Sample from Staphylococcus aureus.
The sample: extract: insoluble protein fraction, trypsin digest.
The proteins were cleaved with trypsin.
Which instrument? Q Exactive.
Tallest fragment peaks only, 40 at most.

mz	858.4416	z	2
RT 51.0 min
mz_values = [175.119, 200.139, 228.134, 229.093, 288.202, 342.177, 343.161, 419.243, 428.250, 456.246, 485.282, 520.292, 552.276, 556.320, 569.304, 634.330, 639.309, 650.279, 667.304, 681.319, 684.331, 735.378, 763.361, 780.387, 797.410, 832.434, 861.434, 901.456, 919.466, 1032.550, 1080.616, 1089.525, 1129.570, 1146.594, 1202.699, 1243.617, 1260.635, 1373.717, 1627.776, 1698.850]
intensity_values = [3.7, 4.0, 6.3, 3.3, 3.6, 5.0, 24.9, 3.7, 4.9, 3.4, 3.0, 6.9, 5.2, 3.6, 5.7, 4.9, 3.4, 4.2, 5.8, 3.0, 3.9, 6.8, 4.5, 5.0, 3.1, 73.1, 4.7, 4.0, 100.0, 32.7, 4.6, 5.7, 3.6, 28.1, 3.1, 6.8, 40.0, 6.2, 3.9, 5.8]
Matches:
1) VENLNNLSPTNTMLR (prob. 99%)
Mods: none
Monoisotopic mass: 1714.8672 Da
Precursor error: +0.8 ppm
Explained intensity: 88%
Bonds covered: 12 of 14
Protein match: Exodeoxyribonuclease 7 large subunit (xseA, P67449)
Protein positions: 386-400
Neutral mass: 1714.869 Da
Interpreted peaks:
ion	m/z
y1	175.119
int(NL-CO)	200.139
int(NL)	228.134
int(NN)	229.093
y2	288.202
int(NLN)	342.177
b3	343.161
y3	419.243
a4	428.250
b4	456.246
y4	520.292
b5-H2O	552.276
y5	634.330
b6-NH3	667.304
b6	684.331
y6	735.378
b7-NH3	780.387
b7	797.410
y7	832.434
y8-H2O	901.456
y8	919.466
y9	1032.550
y10-NH3	1129.570
y10	1146.594
y11-NH3	1243.617
y11	1260.635
y12	1373.717